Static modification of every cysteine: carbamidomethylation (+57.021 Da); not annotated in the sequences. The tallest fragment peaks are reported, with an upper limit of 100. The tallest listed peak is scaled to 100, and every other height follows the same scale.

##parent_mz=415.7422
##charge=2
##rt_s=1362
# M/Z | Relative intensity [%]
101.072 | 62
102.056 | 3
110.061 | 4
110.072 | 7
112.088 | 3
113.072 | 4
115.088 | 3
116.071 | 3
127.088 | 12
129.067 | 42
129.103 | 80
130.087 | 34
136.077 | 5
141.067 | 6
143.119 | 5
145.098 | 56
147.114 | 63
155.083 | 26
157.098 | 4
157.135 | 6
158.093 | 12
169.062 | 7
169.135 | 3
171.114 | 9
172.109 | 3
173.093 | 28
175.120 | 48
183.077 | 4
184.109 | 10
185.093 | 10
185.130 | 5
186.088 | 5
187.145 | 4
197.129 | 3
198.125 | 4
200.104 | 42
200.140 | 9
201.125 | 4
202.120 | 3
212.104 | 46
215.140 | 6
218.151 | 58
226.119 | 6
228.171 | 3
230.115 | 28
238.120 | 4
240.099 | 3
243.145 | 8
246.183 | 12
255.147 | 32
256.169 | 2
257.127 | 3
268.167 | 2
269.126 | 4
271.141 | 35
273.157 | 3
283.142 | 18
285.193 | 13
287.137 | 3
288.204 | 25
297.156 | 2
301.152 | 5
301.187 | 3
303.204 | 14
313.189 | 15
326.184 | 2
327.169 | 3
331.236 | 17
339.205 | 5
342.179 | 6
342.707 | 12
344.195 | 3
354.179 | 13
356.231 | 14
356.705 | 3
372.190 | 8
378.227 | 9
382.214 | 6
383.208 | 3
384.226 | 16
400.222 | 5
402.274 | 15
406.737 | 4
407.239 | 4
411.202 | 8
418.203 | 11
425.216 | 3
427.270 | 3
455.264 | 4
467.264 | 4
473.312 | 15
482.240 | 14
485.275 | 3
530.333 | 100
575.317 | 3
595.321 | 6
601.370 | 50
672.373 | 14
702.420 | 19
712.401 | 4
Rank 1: GATAGAAIAK
Conf.: 0.99
Mods: none
Formula: C35H63N11O12
Backbone bonds with an ion: 8 of 9
Species: Candida albicans
Precursor neutral mass: 829.470 Da
Specificity: one end was not made by the enzyme
Peak annotations:
530.333: y6
129.103: y1-18
147.114: y1
101.072: a2
218.151: y2
145.098: AT-28 internal
601.370: y7
212.104: b3-18
129.067: b2
200.104: AGA internal
271.141: AGAA internal
130.087: y1-17
230.115: b3
173.093: AT internal
155.083: AT-18 internal
702.420: y8
283.142: b4-18
331.236: y3
313.189: GAAI internal
473.312: y5
402.274: y4
482.240: b7-18
342.707: y8-18^2
378.227: y9-18^2
200.140: y2-18
411.202: b6-18
157.135: AI-28 internal
595.321: b8-18
185.130: AI internal
301.152: b4
406.737: precursor-18^2
201.125: y2-17
273.157: a4
301.187: y7^2
202.120: a3
256.169: AAI internal

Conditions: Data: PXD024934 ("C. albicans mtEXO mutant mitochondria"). The sample originates from Candida albicans. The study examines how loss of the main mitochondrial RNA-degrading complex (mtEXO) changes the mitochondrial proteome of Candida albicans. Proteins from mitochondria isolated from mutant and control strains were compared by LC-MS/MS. Sample conditions: material: isolated mitochondria; extract: FASP trypsin digest. The digesting enzyme was trypsin. Spectra were recorded on LTQ Orbitrap Elite using HCD fragmentation.